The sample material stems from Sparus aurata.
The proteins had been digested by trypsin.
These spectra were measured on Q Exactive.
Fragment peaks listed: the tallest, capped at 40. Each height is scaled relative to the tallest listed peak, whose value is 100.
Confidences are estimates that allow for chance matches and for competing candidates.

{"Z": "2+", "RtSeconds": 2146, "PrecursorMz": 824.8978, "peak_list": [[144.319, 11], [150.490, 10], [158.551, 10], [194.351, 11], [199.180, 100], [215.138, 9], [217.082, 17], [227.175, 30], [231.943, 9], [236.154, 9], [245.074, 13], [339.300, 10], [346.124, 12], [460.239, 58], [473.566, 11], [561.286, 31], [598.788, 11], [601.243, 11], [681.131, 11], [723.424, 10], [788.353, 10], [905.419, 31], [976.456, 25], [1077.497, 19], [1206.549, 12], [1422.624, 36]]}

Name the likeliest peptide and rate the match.
LITDETATQDTPSEK (high, 99%)

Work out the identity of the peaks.
199.180 a2, 215.138 int(IT), 217.082 int(TD), 227.175 b2, 245.074 int(DE), 346.124 int(TDE), 460.239 y4, 561.286 y5, 905.419 y8, 976.456 y9, 1077.497 y10, 1206.549 y11, 1422.624 y13

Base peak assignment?
The ion observed at m/z 199.180 is a2. It represents the first 2 residues (LI), charge 1+, minus CO.

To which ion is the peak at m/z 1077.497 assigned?
You are looking at y10 at m/z 1077.497, which corresponds to the last 10 residues (TATQDTPSEK), charge 1+.

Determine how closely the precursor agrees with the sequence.
Compared with the calculated m/z (824.8992), the error amounts to -1.7 ppm.